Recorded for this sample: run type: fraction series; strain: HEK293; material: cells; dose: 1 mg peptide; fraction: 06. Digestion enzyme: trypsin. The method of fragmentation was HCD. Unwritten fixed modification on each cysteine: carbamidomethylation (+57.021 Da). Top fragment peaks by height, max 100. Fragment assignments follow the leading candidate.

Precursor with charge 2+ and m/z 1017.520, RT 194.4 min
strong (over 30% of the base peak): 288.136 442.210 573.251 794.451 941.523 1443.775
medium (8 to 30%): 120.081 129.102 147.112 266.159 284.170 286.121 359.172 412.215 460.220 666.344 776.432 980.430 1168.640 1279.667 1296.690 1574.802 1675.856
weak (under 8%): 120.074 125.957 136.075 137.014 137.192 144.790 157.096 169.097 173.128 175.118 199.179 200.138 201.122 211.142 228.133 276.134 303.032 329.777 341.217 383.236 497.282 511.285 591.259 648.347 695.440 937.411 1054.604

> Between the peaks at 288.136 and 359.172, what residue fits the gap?
A gap of 71.036 fits alanine (A), residue mass 71.037.

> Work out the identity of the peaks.
mz,ion
147.11,y1 +K
284.17,y2 +H
383.24,y3 +V
497.28,y4 +N
794.45,y7 +PSI
941.52,y8 +F
1054.60,y9 +L
1168.64,y10 +N
1296.69,y11 +Q
1443.78,y12 +F
1574.80,y13 +M
1675.86,y14 +T
157.10,b1 +[+43.0058]-L
288.14,b2 +M
359.17,b3 +A
460.22,b4 +T
591.26,b5 +M
980.43,b8 +FQN
266.16,y2-H2O
776.43,y7-H2O
1279.67,y11-NH3
442.21,b4-H2O
573.25,b5-H2O
129.10,a1
173.13,SI-CO internal
200.14,NL-CO internal
201.12,SI internal
228.13,NL internal
276.13,FQ internal
412.22,PSIN internal
511.29,PSINV internal
648.35,PSINVH internal
120.08,immonium F

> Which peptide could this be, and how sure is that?
[+43.0058]-LMATMFQNLFPSINVHK [99%]

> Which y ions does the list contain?
y1, y2, y3, y4, y7, y8, y9, y10, y11, y12, y13 and y14.

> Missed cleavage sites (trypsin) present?
Missed cleavages: none.

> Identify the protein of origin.
Suppressor of SWI4 1 homolog (PPAN, Q9NQ55), residues 155 to 171.